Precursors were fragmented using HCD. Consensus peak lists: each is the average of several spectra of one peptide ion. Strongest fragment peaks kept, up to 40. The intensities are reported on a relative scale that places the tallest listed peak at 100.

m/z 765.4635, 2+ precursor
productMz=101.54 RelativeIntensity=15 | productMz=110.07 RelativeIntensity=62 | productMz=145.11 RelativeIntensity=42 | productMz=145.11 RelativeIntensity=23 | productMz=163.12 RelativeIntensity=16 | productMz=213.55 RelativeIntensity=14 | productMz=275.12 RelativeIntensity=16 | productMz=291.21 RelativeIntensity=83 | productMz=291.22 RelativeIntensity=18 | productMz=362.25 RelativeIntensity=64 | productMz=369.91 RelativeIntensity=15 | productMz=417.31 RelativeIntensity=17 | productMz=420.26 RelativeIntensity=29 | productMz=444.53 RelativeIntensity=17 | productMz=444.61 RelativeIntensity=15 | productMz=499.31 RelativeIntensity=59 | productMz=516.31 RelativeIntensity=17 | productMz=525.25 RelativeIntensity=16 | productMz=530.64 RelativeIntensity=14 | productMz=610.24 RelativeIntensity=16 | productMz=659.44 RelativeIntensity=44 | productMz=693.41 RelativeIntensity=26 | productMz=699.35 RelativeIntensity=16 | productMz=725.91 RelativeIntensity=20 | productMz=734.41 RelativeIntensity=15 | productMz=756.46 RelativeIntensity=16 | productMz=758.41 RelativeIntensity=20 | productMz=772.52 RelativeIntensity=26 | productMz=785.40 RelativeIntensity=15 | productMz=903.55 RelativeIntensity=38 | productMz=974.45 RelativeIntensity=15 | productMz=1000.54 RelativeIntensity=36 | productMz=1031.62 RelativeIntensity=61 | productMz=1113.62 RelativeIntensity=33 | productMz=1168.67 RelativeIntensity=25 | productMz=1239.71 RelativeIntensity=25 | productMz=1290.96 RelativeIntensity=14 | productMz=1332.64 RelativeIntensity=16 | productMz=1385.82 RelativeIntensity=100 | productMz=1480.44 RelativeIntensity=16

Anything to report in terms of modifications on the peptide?
Yes, it has an iTRAQ 4-plex tag on the N-terminus, an iTRAQ 4-plex tag on K1 and an iTRAQ 4-plex tag on K9.

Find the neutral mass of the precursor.
By the relation M = (m/z − 1.00728) × 2, M is 1528.912 Da.

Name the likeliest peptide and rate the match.
[+144.1021]-K[+144.1021]IELMQHAK[+144.1021]
Assignment confidence: 0.99

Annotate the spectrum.
immonium H = 110.07 | whole tag = 145.11 | y1 = 291.21 | y2 = 362.25 | b1 = 417.31 | y3 = 499.31 | b6^2 = 516.31 | b3 = 659.44 | precursor-H2O^2 = 756.46 | y5 = 758.41 | b4 = 772.52 | b5 = 903.55 | y7 = 1000.54 | b6 = 1031.62 | y8 = 1113.62 | b7 = 1168.67 | b8 = 1239.71

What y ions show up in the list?
y1, y2, y3, y5, y7 and y8.

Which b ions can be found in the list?
b1, b3, b4, b5, b6, b7 and b8.

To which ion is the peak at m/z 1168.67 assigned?
m/z 1168.67 corresponds to b7, i.e. the first 7 residues (KIELMQH), charge 1+.

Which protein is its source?
Large ribosomal subunit protein eL43 (RPL37A, O96184), residues 28 to 36.